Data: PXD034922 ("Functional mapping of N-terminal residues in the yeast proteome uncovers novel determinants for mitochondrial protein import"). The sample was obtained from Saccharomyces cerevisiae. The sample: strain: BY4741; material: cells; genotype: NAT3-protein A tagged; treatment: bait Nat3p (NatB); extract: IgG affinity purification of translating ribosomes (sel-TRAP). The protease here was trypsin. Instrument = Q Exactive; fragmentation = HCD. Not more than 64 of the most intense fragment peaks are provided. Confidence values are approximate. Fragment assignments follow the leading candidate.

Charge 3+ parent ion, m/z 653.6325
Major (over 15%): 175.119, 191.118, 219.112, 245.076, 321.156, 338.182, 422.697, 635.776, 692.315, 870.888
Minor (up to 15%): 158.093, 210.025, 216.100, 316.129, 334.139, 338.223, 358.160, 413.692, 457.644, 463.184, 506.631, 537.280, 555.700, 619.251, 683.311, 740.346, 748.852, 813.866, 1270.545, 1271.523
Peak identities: y12 1270.55, y12++ 635.78, y13++ 692.32, y14++ 748.85, y16++ 870.89, b2 219.11, b3 334.14, b4 463.18, y6-H2O++ 321.16, y13-H2O++ 683.31, y14-NH3++ 740.35, b3-H2O 316.13, a2 191.12, internal-DE 245.08, internal-DEI 358.16
Possible peptides: {"AFDEIIGNSHTDSSSNHK": "90%"}
Modified residues: none
Molecular formula: C81H123N25O32
Precursor mass error: -0.5 ppm
Bonds covered: 5 of 17
Protein match: RNA annealing protein YRA2 (YRA2, P36036)
Location: 4-21
Precursor neutral mass: 1957.876 Da